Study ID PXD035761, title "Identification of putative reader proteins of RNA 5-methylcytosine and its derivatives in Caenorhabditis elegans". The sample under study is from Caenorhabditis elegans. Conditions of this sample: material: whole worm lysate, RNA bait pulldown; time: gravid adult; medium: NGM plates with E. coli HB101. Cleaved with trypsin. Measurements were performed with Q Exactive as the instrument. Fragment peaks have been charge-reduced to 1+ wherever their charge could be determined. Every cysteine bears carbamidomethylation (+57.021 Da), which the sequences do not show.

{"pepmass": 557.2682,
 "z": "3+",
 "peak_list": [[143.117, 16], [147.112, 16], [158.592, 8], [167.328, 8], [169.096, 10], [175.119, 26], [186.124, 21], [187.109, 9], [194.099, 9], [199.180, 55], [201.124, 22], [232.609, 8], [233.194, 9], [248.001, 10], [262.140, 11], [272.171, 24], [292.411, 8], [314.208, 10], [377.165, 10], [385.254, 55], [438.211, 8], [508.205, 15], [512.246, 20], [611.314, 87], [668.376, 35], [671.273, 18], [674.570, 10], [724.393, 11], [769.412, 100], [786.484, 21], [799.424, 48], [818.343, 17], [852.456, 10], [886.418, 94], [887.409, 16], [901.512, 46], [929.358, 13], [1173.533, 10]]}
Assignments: 147.112 y1, 262.140 y2, 377.165 y3, 508.205 y4, 512.246 b4, 611.314 b5, 671.273 y5, 724.393 b6, 818.343 y6, 852.456 b7, 929.358 y7-17
Suggested sequence: ERPEVIQFYMDDK (0.99)
Monoisotopic mass: 1668.7818 Da
Mass error: +0.6 ppm
Matched intensity: 25%
Cleavages seen: 9 of 12
Protein match: Laminin-like protein epi-1 (epi-1, Q21313)
Position in protein: 1321-1333
Protein's organism: Caenorhabditis elegans
Observed mass: 1668.783 Da